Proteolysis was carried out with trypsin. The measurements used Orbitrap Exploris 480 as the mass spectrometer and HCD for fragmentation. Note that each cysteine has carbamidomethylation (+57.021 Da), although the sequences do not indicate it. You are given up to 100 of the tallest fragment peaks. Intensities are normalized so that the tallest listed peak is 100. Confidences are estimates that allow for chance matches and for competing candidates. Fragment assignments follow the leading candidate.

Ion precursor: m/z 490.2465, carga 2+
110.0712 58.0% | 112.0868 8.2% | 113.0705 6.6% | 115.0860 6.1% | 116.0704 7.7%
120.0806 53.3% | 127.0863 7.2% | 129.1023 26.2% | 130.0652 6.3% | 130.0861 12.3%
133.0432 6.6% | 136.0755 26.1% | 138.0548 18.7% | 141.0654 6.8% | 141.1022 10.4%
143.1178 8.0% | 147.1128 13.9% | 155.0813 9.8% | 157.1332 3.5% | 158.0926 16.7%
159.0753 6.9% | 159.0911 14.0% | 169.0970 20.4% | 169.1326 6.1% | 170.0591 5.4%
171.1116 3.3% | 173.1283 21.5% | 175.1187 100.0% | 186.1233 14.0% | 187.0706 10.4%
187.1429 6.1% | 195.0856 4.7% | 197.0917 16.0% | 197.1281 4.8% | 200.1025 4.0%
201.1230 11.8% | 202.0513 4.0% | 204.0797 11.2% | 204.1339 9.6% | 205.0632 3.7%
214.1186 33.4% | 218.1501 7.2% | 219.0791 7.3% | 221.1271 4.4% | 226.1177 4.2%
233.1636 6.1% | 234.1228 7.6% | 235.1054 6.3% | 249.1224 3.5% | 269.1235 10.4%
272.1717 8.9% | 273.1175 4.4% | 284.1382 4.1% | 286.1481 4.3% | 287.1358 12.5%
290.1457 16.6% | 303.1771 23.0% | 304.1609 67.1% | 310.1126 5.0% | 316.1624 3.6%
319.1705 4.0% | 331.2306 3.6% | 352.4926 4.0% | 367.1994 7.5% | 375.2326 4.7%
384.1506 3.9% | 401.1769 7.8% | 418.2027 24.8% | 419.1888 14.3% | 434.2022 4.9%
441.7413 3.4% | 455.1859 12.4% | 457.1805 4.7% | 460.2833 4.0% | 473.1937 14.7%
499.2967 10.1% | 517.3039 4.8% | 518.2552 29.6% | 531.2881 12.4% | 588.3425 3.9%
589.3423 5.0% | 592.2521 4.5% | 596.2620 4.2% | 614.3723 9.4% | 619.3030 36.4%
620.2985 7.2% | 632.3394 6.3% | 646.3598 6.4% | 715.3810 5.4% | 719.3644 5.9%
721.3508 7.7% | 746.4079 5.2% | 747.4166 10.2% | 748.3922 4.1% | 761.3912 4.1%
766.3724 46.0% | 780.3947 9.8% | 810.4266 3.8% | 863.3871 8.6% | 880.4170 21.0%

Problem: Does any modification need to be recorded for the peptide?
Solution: No, there is none to report.

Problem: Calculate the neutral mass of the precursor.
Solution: From (m/z − 1.00728) × 2 we get 978.478 Da.

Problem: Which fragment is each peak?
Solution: 175.12 [y(1) +R], 290.15 [y(2) +D], 419.19 [y(3) +E], 518.26 [y(4) +V], 619.30 [y(5) +T], 766.37 [y(6) +F], 880.42 [y(7) +N], 214.12 [b(2) +VN], 158.09 [y(1)-NH3], 273.12 [y(2)-NH3], 401.18 [y(3)-H2O], 863.39 [y(7)-NH3], 197.09 [b(2)-NH3], 186.12 [a(2)], 112.09 [immonium R-NH3], 120.08 [immonium F]

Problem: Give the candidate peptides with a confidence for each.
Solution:
- VNFTVEDR (confident)

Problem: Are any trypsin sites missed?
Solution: There are none.

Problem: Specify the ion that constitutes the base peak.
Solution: At m/z 175.1187 the ion is y(1), which denotes the last residue (R), charge 1+.

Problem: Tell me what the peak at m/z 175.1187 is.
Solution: m/z 175.1187, ion y(1), the last residue (R), charge 1+.